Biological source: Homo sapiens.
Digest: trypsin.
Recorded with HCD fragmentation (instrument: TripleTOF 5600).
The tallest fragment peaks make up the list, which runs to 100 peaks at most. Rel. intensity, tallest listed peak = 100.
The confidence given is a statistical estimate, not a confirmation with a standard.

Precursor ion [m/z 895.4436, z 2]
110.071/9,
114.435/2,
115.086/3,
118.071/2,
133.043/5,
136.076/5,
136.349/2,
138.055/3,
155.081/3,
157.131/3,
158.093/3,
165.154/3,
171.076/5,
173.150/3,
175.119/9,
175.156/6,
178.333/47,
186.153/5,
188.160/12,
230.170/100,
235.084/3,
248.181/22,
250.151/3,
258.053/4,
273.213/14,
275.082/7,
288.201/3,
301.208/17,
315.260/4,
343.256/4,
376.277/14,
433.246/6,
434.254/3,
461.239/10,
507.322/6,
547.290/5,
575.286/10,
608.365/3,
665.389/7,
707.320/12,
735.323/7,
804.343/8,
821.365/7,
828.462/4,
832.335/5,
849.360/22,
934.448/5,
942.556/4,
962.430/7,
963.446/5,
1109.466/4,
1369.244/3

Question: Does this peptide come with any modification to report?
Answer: Yes; a TMT 6/10/11-plex tag on the N-terminus, carbamidomethylation on C2, carbamidomethylation on C4 and a TMT 6/10/11-plex tag on K11.

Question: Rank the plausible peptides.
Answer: [TMT6plex]-AC[Carbamidomethyl]NC[Carbamidomethyl]NLYGTMK[TMT6plex]
Certainty: very high

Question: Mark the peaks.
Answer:
mz,ion
230.17,tag ion
849.36,b5
301.21,b1
273.21,a1
376.28,y1
707.32,a4
461.24,b2
575.29,b3
735.32,b4
665.39,y4
821.37,a5
962.43,b6
507.32,y2
433.25,a2
136.08,imm(Y)
133.04,imm(C(cam))
934.45,a6
547.29,a3
832.34,b5-NH3
828.46,y5
608.37,y3

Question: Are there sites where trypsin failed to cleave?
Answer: Missed sites: 0.